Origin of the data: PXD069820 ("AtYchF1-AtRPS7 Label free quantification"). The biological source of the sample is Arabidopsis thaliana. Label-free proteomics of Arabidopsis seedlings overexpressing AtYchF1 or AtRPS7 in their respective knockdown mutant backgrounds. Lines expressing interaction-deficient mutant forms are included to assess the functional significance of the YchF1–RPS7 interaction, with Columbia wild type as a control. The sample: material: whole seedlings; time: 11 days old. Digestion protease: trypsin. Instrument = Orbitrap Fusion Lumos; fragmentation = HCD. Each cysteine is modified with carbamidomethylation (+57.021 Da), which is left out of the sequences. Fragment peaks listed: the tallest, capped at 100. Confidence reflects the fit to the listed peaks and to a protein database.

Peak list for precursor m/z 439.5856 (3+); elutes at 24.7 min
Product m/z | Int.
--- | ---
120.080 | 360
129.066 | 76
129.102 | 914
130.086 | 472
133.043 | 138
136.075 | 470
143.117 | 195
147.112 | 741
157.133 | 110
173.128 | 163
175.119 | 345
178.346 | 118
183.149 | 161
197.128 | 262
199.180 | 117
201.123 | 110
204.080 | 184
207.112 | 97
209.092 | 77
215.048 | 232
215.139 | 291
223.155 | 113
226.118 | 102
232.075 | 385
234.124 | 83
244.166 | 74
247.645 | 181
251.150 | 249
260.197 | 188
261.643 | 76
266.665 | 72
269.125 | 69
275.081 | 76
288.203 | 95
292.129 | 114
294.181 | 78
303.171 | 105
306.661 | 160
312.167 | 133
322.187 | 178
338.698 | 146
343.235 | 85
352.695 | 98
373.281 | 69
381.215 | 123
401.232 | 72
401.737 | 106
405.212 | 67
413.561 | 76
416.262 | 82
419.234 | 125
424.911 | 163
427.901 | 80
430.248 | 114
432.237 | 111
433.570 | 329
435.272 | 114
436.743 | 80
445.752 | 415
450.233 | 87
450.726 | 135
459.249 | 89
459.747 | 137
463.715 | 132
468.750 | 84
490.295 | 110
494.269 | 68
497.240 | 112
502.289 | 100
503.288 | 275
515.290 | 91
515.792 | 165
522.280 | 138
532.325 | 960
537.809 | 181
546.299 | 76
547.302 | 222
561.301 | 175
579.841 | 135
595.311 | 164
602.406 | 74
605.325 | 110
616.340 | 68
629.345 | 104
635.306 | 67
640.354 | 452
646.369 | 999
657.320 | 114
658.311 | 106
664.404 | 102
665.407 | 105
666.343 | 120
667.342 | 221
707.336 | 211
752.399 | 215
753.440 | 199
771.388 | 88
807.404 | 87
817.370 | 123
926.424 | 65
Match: EIAIHLHSLGAR
Conf.: 0.90
PTMs: none
Chemical formula: C58H97N19O16
Calculated monoisotopic mass: 1315.7361 Da
Precursor mass error: -0.8 ppm
Intensity explained: 15%
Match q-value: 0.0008
Observed mass: 1315.735 Da
Residues the ladder does not order: E1-I2, L9-A11
Assignments:
y1: 175.119
y4: 416.262
y5: 503.288
y6: 640.354
y7: 753.440
y8^2: 445.752
y9^2: 502.289
y10^2: 537.809
y6-NH3^2: 312.167
y8-H2O^2: 436.743
b5-H2O: 546.299
a2: 215.139